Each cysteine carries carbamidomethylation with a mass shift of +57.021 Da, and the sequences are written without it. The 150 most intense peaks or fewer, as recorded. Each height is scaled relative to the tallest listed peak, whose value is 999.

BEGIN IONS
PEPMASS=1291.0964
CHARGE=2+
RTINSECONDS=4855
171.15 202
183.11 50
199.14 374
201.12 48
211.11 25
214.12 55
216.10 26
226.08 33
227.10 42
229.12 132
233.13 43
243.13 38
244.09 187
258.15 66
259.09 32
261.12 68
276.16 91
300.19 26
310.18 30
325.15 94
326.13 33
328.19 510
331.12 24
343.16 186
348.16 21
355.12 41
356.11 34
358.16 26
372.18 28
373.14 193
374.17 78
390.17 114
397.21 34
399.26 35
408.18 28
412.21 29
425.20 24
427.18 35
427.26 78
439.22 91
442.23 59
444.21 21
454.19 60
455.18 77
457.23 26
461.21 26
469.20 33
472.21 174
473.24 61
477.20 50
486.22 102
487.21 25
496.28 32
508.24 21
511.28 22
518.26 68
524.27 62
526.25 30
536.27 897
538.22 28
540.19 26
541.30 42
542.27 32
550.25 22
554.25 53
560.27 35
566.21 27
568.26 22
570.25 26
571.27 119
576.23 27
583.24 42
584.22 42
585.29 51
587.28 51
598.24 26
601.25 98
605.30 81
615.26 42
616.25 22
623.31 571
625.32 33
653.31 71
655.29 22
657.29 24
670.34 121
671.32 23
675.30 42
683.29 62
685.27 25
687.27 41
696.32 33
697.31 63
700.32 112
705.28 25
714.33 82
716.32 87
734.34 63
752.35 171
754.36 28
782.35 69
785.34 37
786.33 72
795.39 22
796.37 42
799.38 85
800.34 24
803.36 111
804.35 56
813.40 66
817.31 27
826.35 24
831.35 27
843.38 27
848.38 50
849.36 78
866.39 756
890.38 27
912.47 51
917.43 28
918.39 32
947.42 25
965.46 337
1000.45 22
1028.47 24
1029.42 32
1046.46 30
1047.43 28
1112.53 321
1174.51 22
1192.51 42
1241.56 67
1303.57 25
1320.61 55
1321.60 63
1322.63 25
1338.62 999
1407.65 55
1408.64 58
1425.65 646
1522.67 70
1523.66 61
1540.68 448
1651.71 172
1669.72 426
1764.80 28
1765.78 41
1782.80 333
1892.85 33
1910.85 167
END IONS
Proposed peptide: VVEVNEELEDSPEFVNESPYEK (prob. 0.99)
Modified residues: none; Monoisotopic mass: 2580.1755 Da; Intensity explained: 79%; Bonds covered: 19 of 21; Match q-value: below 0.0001; Species: Staphylococcus aureus; Precursor neutral mass: 2580.178 Da
Peak assignments: [(276.16, "y2 +EK"), (439.22, "y3 +Y"), (536.27, "y4 +P"), (623.31, "y5 +S"), (752.35, "y6 +E"), (866.39, "y7 +N"), (965.46, "y8 +V"), (1112.53, "y9 +F"), (1241.56, "y10 +E"), (1338.62, "y11 +P"), (1425.65, "y12 +S"), (1540.68, "y13 +D"), (1669.72, "y14 +E"), (1782.80, "y15 +L"), (199.14, "b2 +VV"), (328.19, "b3 +E"), (427.26, "b4 +V"), (541.30, "b5 +N"), (670.34, "b6 +E"), (799.38, "b7 +E"), (912.47, "b8 +L"), (258.15, "y2-H2O"), (518.26, "y4-H2O"), (605.30, "y5-H2O"), (734.34, "y6-H2O"), (848.38, "y7-H2O"), (849.36, "y7-NH3"), (1320.61, "y11-H2O"), (1321.60, "y11-NH3"), (1407.65, "y12-H2O"), (1522.67, "y13-H2O"), (1651.71, "y14-H2O"), (826.35, "y14-H2O++"), (1764.80, "y15-H2O"), (1765.78, "y15-NH3"), (947.42, "y16-H2O++"), (310.18, "b3-H2O"), (524.27, "b5-NH3"), (653.31, "b6-NH3"), (782.35, "b7-NH3"), (171.15, "a2"), (300.19, "a3"), (399.26, "a4"), (201.12, "int(VE-CO)"), (211.11, "int(VE-H2O)"), (214.12, "int(VN)"), (216.10, "int(NE-CO)"), (226.08, "int(NE-H2O)"), (227.10, "int(PE)"), (229.12, "int(VE)"), (233.13, "int(PY-CO)"), (243.13, "int(EL)"), (244.09, "int(NE)"), (259.09, "int(EE)"), (261.12, "int(PY)"), (325.15, "int(EVN-H2O)"), (331.12, "int(NES)"), (343.16, "int(EVN)"), (348.16, "int(SPY)"), (355.12, "int(NEE-H2O)"), (358.16, "int(LED)"), (372.18, "int(EEL)"), (373.14, "int(NEE)"), (374.17, "int(PEF)"), (390.17, "int(PYE)"), (442.23, "int(VEVN)"), (461.21, "int(SPEF)"), (472.21, "int(EVNE)"), (473.24, "int(PEFV)"), (477.20, "int(ESPY)"), (486.22, "int(NEEL)"), (587.28, "int(PEFVN)"), (716.32, "int(PEFVNE)"), (1408.64, "y12-H2O M+1"), (1523.66, "y13-H2O M+1")]

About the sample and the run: The sample was taken from Staphylococcus aureus. Protease for the digest: trypsin. The spectra were recorded on Orbitrap Fusion Lumos.